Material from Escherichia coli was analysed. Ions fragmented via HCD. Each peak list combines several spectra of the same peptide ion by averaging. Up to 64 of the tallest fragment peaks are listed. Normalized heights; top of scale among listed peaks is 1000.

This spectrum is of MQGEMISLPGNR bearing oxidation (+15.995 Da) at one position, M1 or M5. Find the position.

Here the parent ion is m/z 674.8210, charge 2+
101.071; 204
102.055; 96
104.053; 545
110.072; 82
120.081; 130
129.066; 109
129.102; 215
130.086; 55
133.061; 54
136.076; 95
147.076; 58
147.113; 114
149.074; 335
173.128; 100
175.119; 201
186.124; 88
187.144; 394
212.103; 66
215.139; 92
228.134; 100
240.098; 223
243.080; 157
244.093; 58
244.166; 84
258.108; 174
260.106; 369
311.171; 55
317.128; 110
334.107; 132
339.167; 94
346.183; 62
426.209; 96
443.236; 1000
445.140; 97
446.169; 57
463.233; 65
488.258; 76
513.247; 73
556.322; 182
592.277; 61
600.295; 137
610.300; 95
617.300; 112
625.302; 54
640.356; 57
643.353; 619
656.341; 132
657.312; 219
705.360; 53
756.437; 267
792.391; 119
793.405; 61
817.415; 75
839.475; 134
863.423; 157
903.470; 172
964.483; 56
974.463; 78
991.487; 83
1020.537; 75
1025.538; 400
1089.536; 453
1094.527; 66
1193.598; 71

M5 is the site: MQGEM[Oxidation]ISLPGNR. The ions b(2) at 260.106, y(8) at 903.470 and y(10) at 1089.536 fit M5 and not M1.

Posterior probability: 0.99
Interpreted peaks: {"175.119": "y(1)", "346.183": "y(3)", "443.236": "y(4)", "556.322": "y(5)", "643.353": "y(6)", "756.437": "y(7)", "903.470": "y(8)", "1089.536": "y(10)", "260.106": "b(2)", "317.128": "b(3)", "446.169": "b(4)", "426.209": "y(4)-NH3", "839.475": "y(8)-CH4SO", "1025.538": "y(10)-CH4SO", "600.295": "y(11)-H2O++", "243.080": "b(2)-NH3", "334.107": "internal GEM[Oxidation]", "101.071": "imm(Q)", "102.055": "imm(E)", "104.053": "imm(M)"}